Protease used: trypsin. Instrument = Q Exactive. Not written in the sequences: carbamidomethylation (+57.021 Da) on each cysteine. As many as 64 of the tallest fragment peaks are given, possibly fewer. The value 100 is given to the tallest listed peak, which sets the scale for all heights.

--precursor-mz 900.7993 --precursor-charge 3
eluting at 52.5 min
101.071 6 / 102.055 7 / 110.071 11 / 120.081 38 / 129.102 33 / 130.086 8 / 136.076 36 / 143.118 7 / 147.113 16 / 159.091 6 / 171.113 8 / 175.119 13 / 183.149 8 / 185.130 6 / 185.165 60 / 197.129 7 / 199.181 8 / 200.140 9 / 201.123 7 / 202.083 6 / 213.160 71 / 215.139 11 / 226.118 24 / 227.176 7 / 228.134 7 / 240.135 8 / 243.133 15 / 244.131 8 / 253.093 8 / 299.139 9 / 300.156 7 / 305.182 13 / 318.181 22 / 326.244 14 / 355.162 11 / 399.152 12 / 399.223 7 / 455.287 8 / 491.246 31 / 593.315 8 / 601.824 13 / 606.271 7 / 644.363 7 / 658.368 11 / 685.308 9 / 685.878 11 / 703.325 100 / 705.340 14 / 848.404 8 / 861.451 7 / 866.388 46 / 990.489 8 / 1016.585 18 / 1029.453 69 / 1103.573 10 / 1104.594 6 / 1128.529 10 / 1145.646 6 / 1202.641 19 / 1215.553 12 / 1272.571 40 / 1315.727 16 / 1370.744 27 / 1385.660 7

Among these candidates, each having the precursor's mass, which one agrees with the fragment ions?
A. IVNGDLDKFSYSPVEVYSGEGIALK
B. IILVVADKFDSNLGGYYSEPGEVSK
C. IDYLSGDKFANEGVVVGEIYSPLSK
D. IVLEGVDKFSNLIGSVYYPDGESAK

D, which is IVLEGVDKFSNLIGSVYYPDGESAK. Matched b and y ions stand at 2 for A, 7 for B, 1 for C and 18 for D.

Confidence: 0.99
Peak identities:
  102.055 immonium E
  120.081 immonium F
  129.102 y1-H2O
  130.086 y1-NH3
  136.076 immonium Y
  143.118 IG-CO internal
  147.113 y1
  171.113 IG internal
  185.165 a2
  199.181 LI-CO internal
  200.140 y2-H2O
  201.123 y2-NH3
  202.083 SN internal
  213.160 b2
  215.139 LE-CO internal
  227.176 LI internal
  228.134 NL internal
  243.133 LE internal
  244.131 DK internal
  300.156 LEG internal
  305.182 y3
  326.244 b3
  399.152 PDGE internal
  399.223 VLEG internal
  455.287 b4
  491.246 y5
  593.315 b11-NH3++
  601.824 b11++
  606.271 y6
  658.368 b12++
  685.308 y7-H2O
  703.325 y7
  866.388 y8
  1029.453 y9
  1128.529 y10
  1202.641 b11
  1215.553 y11
  1272.571 y12
  1315.727 b12
  1385.660 y13